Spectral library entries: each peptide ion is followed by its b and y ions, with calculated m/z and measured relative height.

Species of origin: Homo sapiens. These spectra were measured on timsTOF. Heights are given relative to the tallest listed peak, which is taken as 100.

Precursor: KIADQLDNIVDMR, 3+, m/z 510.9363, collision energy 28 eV
ion 975.493: 60 "y8"
ion 898.463: 64 "b8"
ion 862.409: 100 "y7"
ion 784.420: 28 "b7"
ion 747.382: 48 "y6"
ion 669.393: 76 "b6"
ion 633.339: 56 "y5"
ion 556.309: 56 "b5"
ion 520.255: 81 "y4"
ion 428.250: 65 "b4"
ion 421.186: 75 "y3"
ion 306.159: 60 "y2"

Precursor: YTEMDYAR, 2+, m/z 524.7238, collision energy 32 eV
ion 885.377: 55 "y7"
ion 784.329: 100 "y6"
ion 655.287: 42 "y5"
ion 640.228: 17 "b5"
ion 524.246: 55 "y4"
ion 409.219: 21 "y3"
ion 246.156: 27 "y2"

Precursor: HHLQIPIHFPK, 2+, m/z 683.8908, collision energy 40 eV
ion 1123.616: 25 "b9"
ion 1092.656: 52 "y9"
ion 976.548: 20 "b8"
ion 851.514: 35 "y7"
ion 839.489: 17 "b7"
ion 738.430: 100 "y6"
ion 629.352: 68 "b5"
ion 516.268: 36 "b4"
ion 391.234: 38 "y3"
ion 244.166: 66 "y2"

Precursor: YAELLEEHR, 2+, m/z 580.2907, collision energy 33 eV
ion 996.511: 27 "y8"
ion 985.463: 39 "b8"
ion 925.474: 78 "y7"
ion 796.431: 67 "y6"
ion 719.361: 13 "b6"
ion 683.347: 40 "y5"
ion 590.318: 32 "b5"
ion 570.263: 74 "y4"
ion 477.234: 21 "b4"
ion 441.220: 61 "y3"
ion 364.150: 100 "b3"
ion 312.178: 58 "y2"
ion 235.108: 27 "b2"

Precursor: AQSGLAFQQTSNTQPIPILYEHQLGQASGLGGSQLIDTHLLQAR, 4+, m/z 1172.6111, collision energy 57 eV
ion 1613.373: 49 "y30²⁺"
ion 1508.818: 42 "y14"
ion 1508.304: 49 "y28²⁺"
ion 1462.692: 90 "b14"
ion 1403.236: 43 "y26²⁺"
ion 1346.694: 51 "y25²⁺"
ion 1334.634: 35 "b13"
ion 1333.682: 72 "b24²⁺"
ion 1233.586: 40 "b12"
ion 1200.641: 50 "y23²⁺"
ion 1132.111: 56 "y22²⁺"
ion 1119.543: 58 "b11"
ion 1068.082: 79 "y21²⁺"
ion 1066.600: 56 "y9"
ion 1032.511: 38 "b10"
ion 1011.540: 67 "y20²⁺"
ion 953.516: 63 "y8"
ion 931.463: 74 "b9"
ion 919.000: 52 "y18²⁺"
ion 883.481: 21 "y17²⁺"
ion 839.965: 58 "y16²⁺"
ion 838.489: 51 "y7"
ion 803.405: 72 "b8"
ion 754.913: 50 "y14²⁺"
ion 737.442: 43 "y6"
ion 726.402: 100 "y13²⁺"
ion 675.346: 68 "b7"
ion 600.383: 40 "y5"
ion 533.804: 67 "y9²⁺"
ion 528.278: 78 "b6"
ion 487.299: 32 "y4"
ion 477.262: 66 "y8²⁺"
ion 457.241: 61 "b5"
ion 419.748: 97 "y7²⁺"
ion 369.224: 87 "y6²⁺"
ion 344.156: 88 "b4"
ion 287.135: 37 "b3"
ion 246.156: 67 "y2"

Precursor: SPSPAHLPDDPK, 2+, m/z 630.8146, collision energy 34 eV
ion 1017.464: 51 "b10"
ion 902.437: 22 "b9"
ion 821.415: 53 "y7"
ion 690.357: 56 "b7"
ion 684.356: 26 "y6"
ion 577.273: 80 "b6"
ion 571.272: 69 "y5"
ion 440.214: 56 "b5"
ion 359.193: 79 "y3"
ion 244.166: 100 "y2"

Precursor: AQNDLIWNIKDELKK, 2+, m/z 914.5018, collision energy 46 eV
ion 1514.858: 29 "y12"
ion 1440.712: 31 "b12"
ion 1399.831: 21 "y11"
ion 1311.669: 35 "b11"
ion 1286.747: 18 "y10"
ion 1173.663: 9 "y9"
ion 1068.547: 20 "b9"
ion 987.583: 63 "y8"
ion 873.540: 18 "y7"
ion 841.420: 35 "b7"
ion 760.456: 32 "y6"
ion 655.341: 28 "b6"
ion 632.361: 44 "y5"
ion 542.257: 66 "b5"
ion 517.334: 29 "y4"
ion 429.173: 100 "b4"
ion 388.292: 19 "y3"
ion 314.146: 20 "b3"
ion 275.208: 20 "y2"

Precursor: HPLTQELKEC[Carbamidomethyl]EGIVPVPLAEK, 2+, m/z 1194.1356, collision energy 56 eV
ion 852.519: 37 "y8"
ion 819.436: 50 "b7"
ion 753.451: 100 "y7"
ion 656.398: 8 "y6"
ion 577.309: 69 "b5"
ion 557.329: 75 "y5"
ion 449.251: 93 "b4"

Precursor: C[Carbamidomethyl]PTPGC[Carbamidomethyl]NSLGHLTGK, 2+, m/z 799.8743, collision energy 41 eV
ion 1341.658: 92 "y13"
ion 1294.567: 51 "b12"
ion 1240.610: 27 "y12"
ion 926.505: 61 "y9"
ion 812.462: 43 "y8"
ion 787.286: 40 "b7"
ion 725.430: 100 "y7"
ion 612.346: 46 "y6"
ion 418.266: 73 "y4"
ion 359.138: 73 "b3"

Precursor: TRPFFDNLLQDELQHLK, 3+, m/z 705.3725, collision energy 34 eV
ion 1236.695: 22 "y10"
ion 1123.611: 37 "y9"
ion 1104.584: 55 "b9"
ion 1010.527: 20 "y8"
ion 991.500: 78 "b8"
ion 984.502: 70 "b16²⁺"
ion 882.468: 49 "y7"
ion 880.454: 9 "y14²⁺"
ion 878.416: 50 "b7"
ion 764.373: 70 "b6"
ion 674.338: 77 "b11²⁺"
ion 638.398: 56 "y5"
ion 552.795: 100 "b9²⁺"
ion 525.314: 40 "y4"
ion 502.277: 61 "b4"
ion 496.253: 78 "b8²⁺"
ion 439.711: 68 "b7²⁺"
ion 397.256: 88 "y3"
ion 260.197: 100 "y2"